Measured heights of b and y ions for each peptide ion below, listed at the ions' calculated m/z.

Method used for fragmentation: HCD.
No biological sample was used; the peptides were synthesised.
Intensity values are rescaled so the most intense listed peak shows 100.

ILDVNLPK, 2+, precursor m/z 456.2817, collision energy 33
```
m/z 147.113, rel 7, label y1+
m/z 227.175, rel 14, label b2+
m/z 244.166, rel 2, label y2+
m/z 342.202, rel 12, label b3+
m/z 343.198, rel 4, label y6++
m/z 471.293, rel 100, label y4+
m/z 570.361, rel 25, label y5+
m/z 685.388, rel 43, label y6+
m/z 798.472, rel 24, label y7+
```

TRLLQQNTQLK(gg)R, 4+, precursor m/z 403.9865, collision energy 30
```
m/z 175.119, rel 43, label y1+
m/z 242.666, rel 2, label b4++
m/z 258.156, rel 49, label b2+
m/z 265.674, rel 2, label y3++
m/z 306.695, rel 10, label b5++
m/z 329.703, rel 2, label y4++
m/z 370.724, rel 2, label b6++
m/z 371.240, rel 100, label b3+
m/z 380.227, rel 7, label y5++
m/z 417.257, rel 41, label y2+
m/z 427.746, rel 2, label b7++
m/z 478.270, rel 3, label b8++
m/z 484.324, rel 88, label b4+
m/z 501.278, rel 3, label y7++
m/z 530.341, rel 67, label y3+
m/z 612.383, rel 42, label b5+
m/z 658.399, rel 31, label y4+
m/z 740.441, rel 10, label b6+
m/z 759.447, rel 19, label y5+
m/z 873.490, rel 8, label y6+
```

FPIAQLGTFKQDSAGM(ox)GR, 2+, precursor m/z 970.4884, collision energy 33
```
m/z 175.119, rel 27, label y1+
m/z 232.140, rel 20, label y2+
m/z 245.128, rel 98, label b2+
m/z 358.213, rel 54, label b3+
m/z 429.250, rel 68, label b4+
m/z 557.308, rel 63, label b5+
m/z 594.266, rel 59, label y6+
m/z 670.392, rel 22, label b6+
m/z 692.338, rel 15, label y13++
m/z 709.293, rel 20, label y7+
m/z 791.886, rel 73, label y15++
m/z 837.352, rel 27, label y8+
m/z 848.428, rel 10, label y16++
m/z 896.954, rel 39, label y17++
m/z 965.447, rel 29, label y9+
m/z 975.530, rel 15, label b9+
m/z 1103.625, rel 12, label b10+
m/z 1112.515, rel 27, label y10+
m/z 1213.563, rel 32, label y11+
m/z 1270.584, rel 100, label y12+
m/z 1346.710, rel 20, label b12+
m/z 1383.669, rel 61, label y13+
m/z 1511.727, rel 24, label y14+
m/z 1582.764, rel 37, label y15+
m/z 1695.848, rel 17, label y16+
```

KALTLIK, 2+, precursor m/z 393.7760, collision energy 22
```
m/z 147.113, rel 48, label y1+
m/z 200.139, rel 4, label b2+
m/z 260.197, rel 9, label y2+
m/z 313.223, rel 4, label b3+
m/z 373.281, rel 3, label y3+
m/z 414.271, rel 2, label b4+
m/z 474.329, rel 8, label y4+
m/z 527.355, rel 18, label b5+
m/z 587.413, rel 40, label y5+
m/z 640.439, rel 30, label b6+
m/z 658.450, rel 100, label y6+
```

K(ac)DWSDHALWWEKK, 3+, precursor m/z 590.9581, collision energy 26
```
m/z 147.113, rel 12, label y1+
m/z 275.208, rel 18, label y2+
m/z 286.140, rel 32, label b2+
m/z 388.708, rel 4, label y5++
m/z 404.250, rel 4, label y3+
m/z 406.172, rel 28, label b6++
m/z 441.691, rel 30, label b7++
m/z 472.219, rel 6, label b3+
m/z 480.769, rel 4, label y7++
m/z 498.233, rel 8, label b8++
m/z 549.298, rel 15, label y8++
m/z 590.330, rel 24, label y4+
m/z 606.812, rel 8, label y9++
m/z 650.328, rel 29, label y10++
m/z 674.278, rel 6, label b5+
m/z 684.312, rel 2, label b10++
m/z 743.367, rel 100, label y11++
m/z 748.833, rel 5, label b11++
m/z 776.409, rel 24, label y5+
m/z 800.881, rel 74, label y12++
m/z 811.337, rel 2, label b6+
m/z 882.374, rel 6, label b7+
m/z 889.493, rel 20, label y6+
m/z 960.530, rel 12, label y7+
m/z 995.458, rel 10, label b8+
m/z 1097.589, rel 1, label y8+
m/z 1181.537, rel 8, label b9+
m/z 1496.659, rel 2, label b11+
```

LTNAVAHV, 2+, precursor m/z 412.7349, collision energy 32
```
m/z 118.086, rel 3, label y1+
m/z 215.139, rel 23, label b2+
m/z 255.145, rel 100, label y2+
m/z 326.182, rel 68, label y3+
m/z 329.182, rel 2, label b3+
m/z 356.193, rel 9, label y7++
m/z 400.219, rel 2, label b4+
m/z 425.251, rel 20, label y4+
m/z 496.288, rel 24, label y5+
m/z 610.331, rel 41, label y6+
m/z 711.378, rel 28, label y7+
```

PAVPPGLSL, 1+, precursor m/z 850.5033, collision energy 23
```
m/z 365.218, rel 4, label b4+
m/z 583.345, rel 100, label y6+
m/z 632.377, rel 10, label b7+
m/z 682.413, rel 7, label y7+
m/z 719.409, rel 5, label b8+
```

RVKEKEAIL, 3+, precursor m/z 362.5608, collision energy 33
```
m/z 132.102, rel 63, label y1+
m/z 256.177, rel 15, label b2+
m/z 257.161, rel 3, label b4++
m/z 321.208, rel 21, label b5++
m/z 384.272, rel 13, label b3+
m/z 385.730, rel 17, label b6++
m/z 421.248, rel 100, label b7++
m/z 477.790, rel 18, label b8++
m/z 513.314, rel 21, label b4+
m/z 641.409, rel 21, label b5+
m/z 841.489, rel 18, label b7+
```

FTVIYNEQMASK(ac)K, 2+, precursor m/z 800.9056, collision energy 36
```
m/z 147.113, rel 19, label y1+
m/z 249.123, rel 90, label b2+
m/z 317.218, rel 73, label y2+
m/z 348.192, rel 27, label b3+
m/z 404.250, rel 100, label y3+
m/z 461.276, rel 4, label b4+
m/z 475.287, rel 84, label y4+
m/z 606.328, rel 78, label y5+
m/z 734.387, rel 28, label y6+
m/z 863.429, rel 34, label y7+
m/z 977.472, rel 65, label y8+
m/z 1140.535, rel 90, label y9+
m/z 1253.620, rel 36, label y10+
m/z 1352.688, rel 7, label y11+
```

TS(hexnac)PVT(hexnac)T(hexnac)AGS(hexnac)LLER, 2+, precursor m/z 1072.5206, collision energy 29
```
m/z 175.119, rel 49, label y1+
m/z 304.162, rel 26, label y2+
m/z 392.166, rel 10, label b2+
m/z 417.246, rel 28, label y3+
m/z 530.330, rel 13, label y4+
m/z 820.441, rel 12, label y5+
m/z 877.463, rel 100, label y6+
m/z 948.500, rel 99, label y7+
m/z 1252.627, rel 51, label y8+
m/z 1556.754, rel 24, label y9+
m/z 1752.875, rel 54, label y11+
```

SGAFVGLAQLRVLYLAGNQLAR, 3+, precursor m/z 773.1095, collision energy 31
```
m/z 145.061, rel 6, label b2+
m/z 175.119, rel 4, label y1+
m/z 216.098, rel 17, label b3+
m/z 246.156, rel 1, label y2+
m/z 363.166, rel 13, label b4+
m/z 462.235, rel 5, label b5+
m/z 550.814, rel 1, label b11++
m/z 601.342, rel 2, label y5+
m/z 632.340, rel 2, label b7+
m/z 658.363, rel 12, label y6+
m/z 687.404, rel 2, label y12++
m/z 729.400, rel 12, label y7+
m/z 743.946, rel 4, label y13++
m/z 807.976, rel 7, label y14++
m/z 842.484, rel 7, label y8+
m/z 843.494, rel 24, label y15++
m/z 900.036, rel 9, label y16++
m/z 928.547, rel 100, label y17++
m/z 978.081, rel 36, label y18++
m/z 1005.548, rel 9, label y9+
m/z 1051.615, rel 9, label y19++
m/z 1087.134, rel 2, label y20++
m/z 1100.621, rel 1, label b11+
m/z 1118.632, rel 3, label y10+
m/z 1199.690, rel 2, label b12+
m/z 1217.700, rel 2, label y11+
m/z 1312.774, rel 1, label b13+
```

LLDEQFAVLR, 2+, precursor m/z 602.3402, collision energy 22
```
m/z 175.119, rel 10, label y1+
m/z 227.175, rel 61, label b2+
m/z 288.203, rel 21, label y2+
m/z 342.202, rel 19, label b3+
m/z 367.221, rel 2, label y6++
m/z 387.271, rel 14, label y3+
m/z 458.309, rel 22, label y4+
m/z 471.245, rel 10, label b4+
m/z 489.256, rel 7, label y8++
m/z 545.798, rel 16, label y9++
m/z 599.304, rel 11, label b5+
m/z 605.377, rel 35, label y5+
m/z 733.436, rel 21, label y6+
m/z 746.372, rel 5, label b6+
m/z 817.409, rel 4, label b7+
m/z 862.478, rel 16, label y7+
m/z 916.477, rel 6, label b8+
m/z 977.505, rel 100, label y8+
m/z 1029.562, rel 2, label b9+
m/z 1090.589, rel 8, label y9+
```

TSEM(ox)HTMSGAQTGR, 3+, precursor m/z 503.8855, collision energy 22
```
m/z 189.087, rel 38, label b2+
m/z 231.127, rel 5, label y4++
m/z 232.140, rel 4, label y2+
m/z 266.646, rel 5, label y5++
m/z 295.156, rel 6, label y6++
m/z 318.130, rel 2, label b3+
m/z 333.188, rel 24, label y3+
m/z 338.672, rel 14, label y7++
m/z 352.139, rel 6, label b6++
m/z 417.660, rel 20, label b7++
m/z 454.716, rel 4, label y9++
m/z 461.176, rel 15, label b8++
m/z 461.247, rel 37, label y4+
m/z 523.246, rel 10, label y10++
m/z 525.205, rel 13, label b10++
m/z 532.284, rel 5, label y5+
m/z 589.305, rel 30, label y6+
m/z 596.763, rel 21, label y11++
m/z 661.285, rel 100, label y12++
m/z 676.337, rel 57, label y7+
m/z 703.272, rel 4, label b6+
m/z 704.801, rel 68, label y13++
m/z 834.312, rel 10, label b7+
m/z 978.366, rel 4, label b9+
```

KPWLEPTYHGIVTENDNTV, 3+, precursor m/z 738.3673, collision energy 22
```
m/z 118.086, rel 12, label y1+
m/z 219.134, rel 41, label y2+
m/z 226.155, rel 6, label b2+
m/z 576.795, rel 9, label b9++
m/z 605.306, rel 9, label b10++
m/z 654.361, rel 6, label b5+
m/z 661.848, rel 26, label b11++
m/z 711.382, rel 68, label b12++
m/z 761.906, rel 18, label b13++
m/z 826.428, rel 29, label b14++
m/z 883.449, rel 29, label b15++
m/z 940.963, rel 53, label b16++
m/z 997.984, rel 100, label b17++
m/z 1048.508, rel 29, label b18++
```